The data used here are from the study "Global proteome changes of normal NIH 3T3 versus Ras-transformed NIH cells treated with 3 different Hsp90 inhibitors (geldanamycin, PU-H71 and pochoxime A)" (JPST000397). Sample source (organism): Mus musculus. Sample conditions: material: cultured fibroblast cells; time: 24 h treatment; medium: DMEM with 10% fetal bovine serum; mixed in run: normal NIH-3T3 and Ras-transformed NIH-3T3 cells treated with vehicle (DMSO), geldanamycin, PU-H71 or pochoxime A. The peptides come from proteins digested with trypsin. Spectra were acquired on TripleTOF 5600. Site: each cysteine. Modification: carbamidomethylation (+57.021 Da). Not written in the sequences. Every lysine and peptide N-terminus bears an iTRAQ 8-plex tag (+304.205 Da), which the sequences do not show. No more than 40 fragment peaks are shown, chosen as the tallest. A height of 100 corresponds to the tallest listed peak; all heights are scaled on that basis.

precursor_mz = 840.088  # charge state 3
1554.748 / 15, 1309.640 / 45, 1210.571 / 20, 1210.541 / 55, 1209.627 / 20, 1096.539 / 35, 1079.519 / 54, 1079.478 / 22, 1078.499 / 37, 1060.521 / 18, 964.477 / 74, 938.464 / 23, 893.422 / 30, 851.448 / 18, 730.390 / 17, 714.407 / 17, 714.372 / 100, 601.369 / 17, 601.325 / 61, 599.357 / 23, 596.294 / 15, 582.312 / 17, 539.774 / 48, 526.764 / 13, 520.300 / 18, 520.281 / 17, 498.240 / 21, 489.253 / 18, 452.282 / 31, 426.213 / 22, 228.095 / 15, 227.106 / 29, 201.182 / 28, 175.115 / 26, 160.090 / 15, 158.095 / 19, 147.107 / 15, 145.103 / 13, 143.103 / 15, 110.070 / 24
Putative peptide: FFDHSGTLVMDAYEPEISR (good, 90%)
Monoisotopic mass: 2517.2153 Da
Share of listed intensity explained: 62%
Cleavages seen: 14 of 18
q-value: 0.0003
Neutral mass: 2517.242 Da
Order not shown by the fragments: Y13-E14, P15-S18
Assigned peaks:
714.372 → b3
964.477 → y8
601.325 → y5
1210.541 → y10
1079.519 → y9
539.774 → b7-18^2+
1096.539 → b7
452.282 → b1
893.422 → y7
175.115 → y1
110.070 → immonium H
599.357 → b2
938.464 → b5
426.213 → b4^2+
498.240 → b6^2+
1209.627 → b8
158.095 → y1-17
851.448 → b4
1554.748 → b11